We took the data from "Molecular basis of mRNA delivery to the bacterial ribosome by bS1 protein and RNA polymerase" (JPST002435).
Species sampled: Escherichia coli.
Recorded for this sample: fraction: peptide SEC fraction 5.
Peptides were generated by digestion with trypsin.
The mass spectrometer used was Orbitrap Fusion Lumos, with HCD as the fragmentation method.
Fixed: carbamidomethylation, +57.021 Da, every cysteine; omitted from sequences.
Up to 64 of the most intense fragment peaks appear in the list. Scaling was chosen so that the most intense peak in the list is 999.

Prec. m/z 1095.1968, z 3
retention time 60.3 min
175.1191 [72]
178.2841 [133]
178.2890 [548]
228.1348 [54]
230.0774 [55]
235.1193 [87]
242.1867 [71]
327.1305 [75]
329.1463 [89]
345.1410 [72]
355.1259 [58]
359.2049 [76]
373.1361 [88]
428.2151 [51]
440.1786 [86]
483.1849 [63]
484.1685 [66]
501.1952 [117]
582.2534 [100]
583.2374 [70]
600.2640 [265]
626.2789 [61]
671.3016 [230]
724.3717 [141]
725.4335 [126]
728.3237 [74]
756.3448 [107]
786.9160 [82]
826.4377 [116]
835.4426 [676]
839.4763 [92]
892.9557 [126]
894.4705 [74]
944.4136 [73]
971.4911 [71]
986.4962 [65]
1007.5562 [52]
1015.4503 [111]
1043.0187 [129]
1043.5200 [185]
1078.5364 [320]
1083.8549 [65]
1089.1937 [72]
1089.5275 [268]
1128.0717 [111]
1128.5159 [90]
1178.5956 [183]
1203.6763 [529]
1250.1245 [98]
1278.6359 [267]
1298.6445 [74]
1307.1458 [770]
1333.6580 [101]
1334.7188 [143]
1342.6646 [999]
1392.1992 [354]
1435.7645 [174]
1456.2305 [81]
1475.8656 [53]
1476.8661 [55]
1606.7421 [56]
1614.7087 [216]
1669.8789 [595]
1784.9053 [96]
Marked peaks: y1 +R = 175.1191, y8 = 894.4705, y9 +I = 1007.5562, y11 +PV = 1203.6763, y12 +M = 1334.7188, y13 +T = 1435.7645, y14(2+) +H = 786.9160, y15 +P = 1669.8789, y15(2+) = 835.4426, y16 +D = 1784.9053, y16(2+) = 892.9557, y18(2+) +NW = 1043.0187, y19(2+) +A = 1078.5364, y20(2+) +V = 1128.0717, y21(2+) +T = 1178.5956, y22(2+) +E(me) = 1250.1245, y23(2+) +G = 1278.6359, y24(2+) +G = 1307.1458, y25(2+) +A = 1342.6646, y26(2+) +V = 1392.1992, y27(2+) +Q = 1456.2305, b3 +GDG = 230.0774, b4 +E(me) = 373.1361, b5 +Q = 501.1952, b6 +V = 600.2640, b7 +A = 671.3016, b8 +G = 728.3237, b12 = 1128.5159, b16 = 1614.7087, y15-H2O(2+) = 826.4377, y25-H2O(2+) = 1333.6580, b4-H2O = 355.1259, b5-H2O = 483.1849, b5-NH3 = 484.1685, b6-H2O = 582.2534, b6-NH3 = 583.2374, a4 = 345.1410, parent-H2O(3+) = 1089.1937, parent-NH3(3+) = 1089.5275, internal-QV = 228.1348, internal-PH = 235.1193, internal-GE(me)Q = 329.1463, internal-GE(me)QV = 428.2151, y18(2+) isotope = 1043.5200
Putative peptide: GDGE(me)QVAGGE(me)TVANWDPHTMPVITEVSGFVR (85%)
Modifications: methylation on E4 and methylation on E10 | Monoisotopic mass: 3282.5615 Da | Precursor error: +2.1 ppm | Share of listed intensity explained: 80% | Cleavages seen: 20 of 30 | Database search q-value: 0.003 | Protein's organism: Escherichia coli | Measured neutral mass: 3282.569 Da | Residues whose order the peaks leave open: G1-G3, N14-W15, P21-V22, T24-V30